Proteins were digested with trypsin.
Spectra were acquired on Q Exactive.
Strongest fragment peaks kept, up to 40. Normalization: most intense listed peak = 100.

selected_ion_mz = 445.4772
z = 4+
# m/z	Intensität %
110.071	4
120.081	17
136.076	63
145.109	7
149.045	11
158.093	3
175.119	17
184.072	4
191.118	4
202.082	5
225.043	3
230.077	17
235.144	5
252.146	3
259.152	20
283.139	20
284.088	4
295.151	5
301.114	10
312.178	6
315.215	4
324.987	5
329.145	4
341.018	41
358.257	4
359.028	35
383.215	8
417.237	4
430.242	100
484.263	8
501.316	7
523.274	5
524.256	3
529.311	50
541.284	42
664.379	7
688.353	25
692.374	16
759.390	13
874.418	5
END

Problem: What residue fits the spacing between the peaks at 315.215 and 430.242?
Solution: The spacing comes out at 115.027. That corresponds to aspartate (D), residue mass 115.027.

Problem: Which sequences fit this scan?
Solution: [iTRAQ4plex]-LGDVYVNDAFGTAHR - 99%

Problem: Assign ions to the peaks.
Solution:
- 110.071: Imm-H
- 120.081: Imm-F
- 136.076: Imm-Y
- 145.109: cleaved tag
- 158.093: y1-NH3
- 175.119: y1
- 202.082: int. ND-CO
- 230.077: int. ND
- 295.151: y2-NH3
- 301.114: int. NDA
- 312.178: y2
- 315.215: b2
- 329.145: int. VND
- 383.215: y3
- 430.242: b3
- 484.263: y4
- 501.316: a4
- 523.274: y5-H2O
- 524.256: y5-NH3
- 529.311: b4
- 541.284: y5
- 664.379: a5
- 688.353: y6
- 692.374: b5
- 759.390: y7
- 874.418: y8

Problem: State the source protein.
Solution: Phosphoglycerate kinase 1 (Pgk1, P09411), residues 157 to 171; the same sequence is also encoded elsewhere (other genes: 1).